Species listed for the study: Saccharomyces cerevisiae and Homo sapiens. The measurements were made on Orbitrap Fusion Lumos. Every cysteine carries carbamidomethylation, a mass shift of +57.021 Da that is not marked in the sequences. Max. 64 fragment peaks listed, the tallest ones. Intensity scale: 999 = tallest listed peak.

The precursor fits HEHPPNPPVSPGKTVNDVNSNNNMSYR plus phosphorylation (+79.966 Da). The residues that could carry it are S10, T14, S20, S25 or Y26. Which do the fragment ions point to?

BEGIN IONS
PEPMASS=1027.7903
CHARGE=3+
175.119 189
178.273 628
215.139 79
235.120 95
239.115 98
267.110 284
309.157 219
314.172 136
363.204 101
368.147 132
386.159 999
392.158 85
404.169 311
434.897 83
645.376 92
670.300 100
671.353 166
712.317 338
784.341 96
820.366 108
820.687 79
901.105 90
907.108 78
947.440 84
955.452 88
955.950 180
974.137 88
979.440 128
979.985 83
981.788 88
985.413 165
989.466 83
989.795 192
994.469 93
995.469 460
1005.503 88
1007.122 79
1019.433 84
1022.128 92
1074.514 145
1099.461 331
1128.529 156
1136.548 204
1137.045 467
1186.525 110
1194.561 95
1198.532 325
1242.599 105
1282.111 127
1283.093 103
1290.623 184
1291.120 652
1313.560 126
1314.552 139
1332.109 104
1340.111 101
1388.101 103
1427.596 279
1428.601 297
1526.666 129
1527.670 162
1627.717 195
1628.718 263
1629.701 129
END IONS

Putting the modification on S10 matches y17 2+ at 955.452 and y14 at 1627.717; putting it on T14 does not. The fragment evidence, y9 at 1099.461, y10 at 1198.532 and y12 at 1427.596, agrees with S10 but not with S20. ion(s): y9 at 1099.461, y10 at 1198.532 and y12 at 1427.596 | fits: S10 | does not fit: S25. Site assignment: S10 (HEHPPNPPVS(+79.97)PGKTVNDVNSNNNMSYR).

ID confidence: 0.99
Identified fragments: 386.159 [b3-H2O], 1137.045 [y21-H3PO4 2+ isotope], 712.317 [b6], 1099.461 [y9], 1198.532 [y10], 404.169 [b3], 1428.601 [y12 isotope], 267.110 [b2], 1427.596 [y12], 1628.718 [y14 isotope], 309.157 [internal-PPN], 1136.548 [y21-H3PO4 2+], 1627.717 [y14], 175.119 [y1], 1290.623 [y24-H3PO4 2+], 955.950 [y17 2+ isotope], 985.413 [y8], 1527.670 [y13 isotope], 1074.514 [b10-H3PO4], 1314.552 [y11 isotope], 1629.701 [y14 2nd isotope], 1526.666 [y13], 1313.560 [y11], 670.300 [y5], 239.115 [a2], 784.341 [y6], 235.120 [internal-HP], 1022.128 [precursor-NH3 3+], 955.452 [y17 2+], 1005.503 [b9]